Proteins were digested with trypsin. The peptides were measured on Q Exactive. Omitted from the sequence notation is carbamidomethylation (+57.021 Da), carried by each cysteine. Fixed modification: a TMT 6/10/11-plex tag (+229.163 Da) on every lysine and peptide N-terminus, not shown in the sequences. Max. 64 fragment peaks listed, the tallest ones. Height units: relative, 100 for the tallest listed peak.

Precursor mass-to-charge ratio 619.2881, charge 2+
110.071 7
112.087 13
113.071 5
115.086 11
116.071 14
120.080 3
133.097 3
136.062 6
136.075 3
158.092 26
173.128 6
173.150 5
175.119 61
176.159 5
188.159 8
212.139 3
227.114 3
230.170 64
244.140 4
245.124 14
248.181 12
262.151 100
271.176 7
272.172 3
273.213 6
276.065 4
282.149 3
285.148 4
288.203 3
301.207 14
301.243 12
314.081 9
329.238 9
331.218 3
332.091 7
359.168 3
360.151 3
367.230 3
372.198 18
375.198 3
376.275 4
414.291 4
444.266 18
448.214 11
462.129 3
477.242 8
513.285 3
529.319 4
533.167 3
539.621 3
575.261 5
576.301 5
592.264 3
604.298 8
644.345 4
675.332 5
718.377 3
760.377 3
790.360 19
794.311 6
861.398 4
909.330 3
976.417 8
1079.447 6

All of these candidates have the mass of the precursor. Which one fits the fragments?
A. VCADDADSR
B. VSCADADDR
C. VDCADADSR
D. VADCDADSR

Candidate C.

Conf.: secure
Explained peaks: R-NH3 immonium = 112.087, y1-NH3 = 158.092, y1 = 175.119, whole tag = 230.170, y2-H2O = 244.140, y2-NH3 = 245.124, y2 = 262.151, int. DC = 276.065, a1 = 301.243, b1 = 329.238, y3-H2O = 359.168, y3-NH3 = 360.151, b2 = 444.266, y4 = 448.214, int. DCAD = 462.129, a3 = 576.301, b3 = 604.298, b4 = 675.332, b5 = 790.360, y7 = 794.311, b6 = 861.398, y8 = 909.330, b7 = 976.417